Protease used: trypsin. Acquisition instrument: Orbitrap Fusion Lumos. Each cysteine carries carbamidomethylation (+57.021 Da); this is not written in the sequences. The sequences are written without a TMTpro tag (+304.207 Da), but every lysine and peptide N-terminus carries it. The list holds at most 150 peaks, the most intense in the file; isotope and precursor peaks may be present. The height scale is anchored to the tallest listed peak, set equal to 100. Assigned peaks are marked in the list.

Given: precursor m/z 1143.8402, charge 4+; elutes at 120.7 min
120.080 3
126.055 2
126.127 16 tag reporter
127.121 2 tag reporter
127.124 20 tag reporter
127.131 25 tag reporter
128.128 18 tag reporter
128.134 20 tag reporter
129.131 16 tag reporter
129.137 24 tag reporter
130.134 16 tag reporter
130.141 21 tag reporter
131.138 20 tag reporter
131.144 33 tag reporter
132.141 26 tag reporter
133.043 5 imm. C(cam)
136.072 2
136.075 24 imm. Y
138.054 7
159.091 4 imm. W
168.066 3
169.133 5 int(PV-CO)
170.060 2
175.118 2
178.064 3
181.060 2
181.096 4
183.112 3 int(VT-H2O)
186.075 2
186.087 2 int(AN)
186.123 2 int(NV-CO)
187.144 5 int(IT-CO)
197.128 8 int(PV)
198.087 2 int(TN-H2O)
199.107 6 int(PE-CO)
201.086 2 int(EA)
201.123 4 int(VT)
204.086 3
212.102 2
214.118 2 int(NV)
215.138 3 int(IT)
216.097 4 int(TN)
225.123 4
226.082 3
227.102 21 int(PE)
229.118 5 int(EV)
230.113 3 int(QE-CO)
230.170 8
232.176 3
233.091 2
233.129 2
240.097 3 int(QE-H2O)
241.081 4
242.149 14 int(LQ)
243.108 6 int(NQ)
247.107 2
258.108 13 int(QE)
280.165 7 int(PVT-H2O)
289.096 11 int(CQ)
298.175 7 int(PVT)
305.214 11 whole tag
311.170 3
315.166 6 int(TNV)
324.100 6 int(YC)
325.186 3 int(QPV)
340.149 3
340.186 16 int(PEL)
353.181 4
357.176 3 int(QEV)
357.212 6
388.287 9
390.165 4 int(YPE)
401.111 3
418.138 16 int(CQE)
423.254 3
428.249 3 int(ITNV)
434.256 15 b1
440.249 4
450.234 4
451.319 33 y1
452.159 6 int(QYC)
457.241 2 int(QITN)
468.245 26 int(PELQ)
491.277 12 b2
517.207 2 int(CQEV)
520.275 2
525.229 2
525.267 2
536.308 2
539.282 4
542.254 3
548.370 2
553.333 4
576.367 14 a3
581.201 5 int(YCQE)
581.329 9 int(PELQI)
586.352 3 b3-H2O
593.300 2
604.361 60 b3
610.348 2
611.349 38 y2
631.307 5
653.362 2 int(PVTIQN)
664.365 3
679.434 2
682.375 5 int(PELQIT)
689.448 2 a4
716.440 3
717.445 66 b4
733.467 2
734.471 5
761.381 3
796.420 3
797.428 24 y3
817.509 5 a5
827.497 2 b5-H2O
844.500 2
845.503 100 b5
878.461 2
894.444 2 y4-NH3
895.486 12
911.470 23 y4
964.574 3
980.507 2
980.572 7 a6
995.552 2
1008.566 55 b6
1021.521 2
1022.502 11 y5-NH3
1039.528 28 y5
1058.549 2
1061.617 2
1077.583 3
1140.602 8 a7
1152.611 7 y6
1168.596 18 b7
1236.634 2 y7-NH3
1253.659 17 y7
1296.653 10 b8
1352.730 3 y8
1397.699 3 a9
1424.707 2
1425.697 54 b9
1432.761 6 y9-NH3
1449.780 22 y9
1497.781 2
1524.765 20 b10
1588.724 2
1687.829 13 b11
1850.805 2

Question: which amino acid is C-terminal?
Lysine (K).

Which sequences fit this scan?
  EGILQYCQEVYPELQITNVVEANQPVTIQNWCK [secure]

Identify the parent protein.
Amyloid-beta precursor protein (App, P12023), residues 67 to 99.